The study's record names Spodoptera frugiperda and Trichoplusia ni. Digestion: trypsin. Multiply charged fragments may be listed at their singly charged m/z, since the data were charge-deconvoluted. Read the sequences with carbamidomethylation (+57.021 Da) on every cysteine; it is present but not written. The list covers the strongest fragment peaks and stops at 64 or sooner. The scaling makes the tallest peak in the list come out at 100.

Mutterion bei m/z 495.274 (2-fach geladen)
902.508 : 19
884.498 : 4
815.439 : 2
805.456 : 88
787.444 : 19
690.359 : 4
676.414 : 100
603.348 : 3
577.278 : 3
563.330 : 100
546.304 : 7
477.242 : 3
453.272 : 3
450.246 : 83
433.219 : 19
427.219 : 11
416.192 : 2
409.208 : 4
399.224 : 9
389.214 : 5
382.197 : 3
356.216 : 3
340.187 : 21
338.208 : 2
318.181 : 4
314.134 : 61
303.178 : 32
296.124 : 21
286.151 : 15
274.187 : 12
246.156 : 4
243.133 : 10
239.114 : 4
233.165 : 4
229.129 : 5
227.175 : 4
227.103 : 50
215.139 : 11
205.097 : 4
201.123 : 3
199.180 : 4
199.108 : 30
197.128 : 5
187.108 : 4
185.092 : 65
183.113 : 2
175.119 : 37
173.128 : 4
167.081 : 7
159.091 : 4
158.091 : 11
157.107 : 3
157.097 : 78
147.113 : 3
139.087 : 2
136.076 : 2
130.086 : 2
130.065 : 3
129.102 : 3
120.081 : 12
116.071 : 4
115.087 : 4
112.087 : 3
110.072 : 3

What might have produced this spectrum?
SPELLFGAR - confident

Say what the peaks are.
563.330  y5
676.414  y6
805.456  y7
450.246  y4
157.097  a2
185.092  b2
314.134  b3
227.103  internal-PE
175.119  y1
303.178  y3
199.108  internal-PE-CO
340.187  internal-PEL
296.124  b3-H2O
902.508  y8
787.444  y7-H2O
433.219  y4-NH3
286.151  y3-NH3
120.081  F immonium
427.219  b4
158.091  y1-NH3
215.139  internal-EL-CO
243.133  internal-EL
399.224  a4
546.304  y5-NH3
167.081  b2-H2O
229.129  y2-NH3
884.498  y8-H2O
199.180  internal-LL-CO
246.156  y2
227.175  internal-LL
409.208  b4-H2O
205.097  internal-FG
318.181  internal-LFG
356.216  internal-ELL
453.272  internal-PELL
112.087  R-NH3 immonium
157.107  y1-H2O
338.208  internal-ELL-H2O